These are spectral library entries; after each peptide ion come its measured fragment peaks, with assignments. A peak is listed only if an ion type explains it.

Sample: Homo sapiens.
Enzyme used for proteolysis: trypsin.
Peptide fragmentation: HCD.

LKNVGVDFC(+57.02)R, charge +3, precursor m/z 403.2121
[
(597.243 : 100) [y4]
(129.102 : 85) [internal VG-CO]
(482.217 : 73) [y3]
(175.119 : 70) [y1]
(120.081 : 67) [imm F]
(335.148 : 41) [y2]
(512.317 : 27) [b5]
(214.118 : 18) [internal NV]
(186.123 : 14) [internal NV-CO]
(318.122 : 14) [y2-NH3]
(753.335 : 12) [y6]
(399.235 : 11) [internal KNVG]
(158.092 : 10) [y1-NH3]
(157.096 : 9) [internal VG]
(271.140 : 9) [internal NVG]
]
Match probability: 0.98

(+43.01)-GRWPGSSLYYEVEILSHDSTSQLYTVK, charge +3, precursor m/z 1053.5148
[
(136.075 : 100) [imm Y]
(1047.494 : 68) [b9]
(884.431 : 60) [b8]
(1339.599 : 54) [b11]
(1567.708 : 50) [b13]
(1365.656 : 43) [y12]
(347.227 : 42) [y3]
(147.112 : 39) [y1]
(1269.084 : 36) [b22 2+ 13C]
(246.180 : 32) [y2]
(443.212 : 31) [b3]
(639.815 : 30) [y11 2+]
(1141.566 : 29) [y10]
(510.288 : 27) [y4]
(1278.623 : 27) [y11]
(1210.555 : 26) [b10]
(293.112 : 25) [internal YE]
(1478.741 : 24) [y13]
(257.134 : 21) [b2]
(129.101 : 21) [y1-H2O]
(1268.583 : 21) [b22 2+]
(605.783 : 20) [b10 2+]
(130.085 : 20) [y1-NH3]
(670.302 : 19) [b11 2+]
(524.250 : 19) [b9 2+]
(771.351 : 18) [b7]
(1438.672 : 17) [b12]
(1026.537 : 17) [y9]
(683.330 : 15) [y12 2+]
(1680.784 : 15) [b14]
(623.372 : 13) [y5]
(433.715 : 13) [b8-H2O 2+]
(838.459 : 13) [y7]
(442.720 : 12) [b8 2+]
(229.117 : 12) [internal EV]
(1259.577 : 11) [b22-H2O 2+]
]
Match probability: 0.99